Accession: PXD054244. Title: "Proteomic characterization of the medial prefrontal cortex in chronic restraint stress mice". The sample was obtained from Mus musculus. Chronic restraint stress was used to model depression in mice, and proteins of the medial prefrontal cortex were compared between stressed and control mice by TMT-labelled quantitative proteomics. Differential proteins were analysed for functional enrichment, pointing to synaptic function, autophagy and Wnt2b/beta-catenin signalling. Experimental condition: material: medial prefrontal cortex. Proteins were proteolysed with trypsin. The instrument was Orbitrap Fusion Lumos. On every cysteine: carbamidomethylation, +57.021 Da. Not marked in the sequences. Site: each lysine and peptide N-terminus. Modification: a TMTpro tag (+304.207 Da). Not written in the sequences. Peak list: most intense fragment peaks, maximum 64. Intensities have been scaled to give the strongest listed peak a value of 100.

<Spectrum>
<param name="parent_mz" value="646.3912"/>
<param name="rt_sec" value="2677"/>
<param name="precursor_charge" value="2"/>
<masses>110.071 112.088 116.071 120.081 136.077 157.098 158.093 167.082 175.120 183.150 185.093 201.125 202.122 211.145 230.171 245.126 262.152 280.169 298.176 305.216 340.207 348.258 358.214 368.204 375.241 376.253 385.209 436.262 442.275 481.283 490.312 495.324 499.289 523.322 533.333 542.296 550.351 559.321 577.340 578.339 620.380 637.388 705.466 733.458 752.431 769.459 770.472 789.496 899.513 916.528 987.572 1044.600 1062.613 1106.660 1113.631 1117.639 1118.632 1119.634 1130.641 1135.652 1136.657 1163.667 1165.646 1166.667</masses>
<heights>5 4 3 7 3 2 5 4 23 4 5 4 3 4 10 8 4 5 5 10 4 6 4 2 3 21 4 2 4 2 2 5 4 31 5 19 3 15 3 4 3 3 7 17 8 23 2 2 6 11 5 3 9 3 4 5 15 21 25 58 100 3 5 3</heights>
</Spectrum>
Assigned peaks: imm R-NH3 = 112.088 | imm F = 120.081 | y1-NH3 = 158.093 | y1 = 175.120 | y2-NH3 = 245.126 | y2 = 262.152 | LPS-H2O internal = 280.169 | LPS internal = 298.176 | tag ion = 305.216 | a1 = 348.258 | y3-NH3 = 358.214 | b1 = 376.253 | PSLS internal = 385.209 | a2 = 495.324 | b2 = 523.322 | y5-NH3 = 542.296 | y5 = 559.321 | b3 = 620.380 | p-H2O 2+ = 637.388 | a4 = 705.466 | b4 = 733.458 | y7-NH3 = 752.431 | y7 = 769.459 | y8 = 916.528
Plausible peptides:
#1 AFPLPSLSR (99%)
Modifications: only the fixed ones
Formula: C54[13C]7H99N13[15N]2O15
Monoisotopic mass: 1290.7621 Da
Error: +4.5 ppm
Intensity explained: 41%
Bonds covered: 6 of 8
Protein: YjeF N-terminal domain-containing protein 3 (Yjefn3, F6W8I0)
Location: 59-67
Precursor neutral mass: 1290.768 Da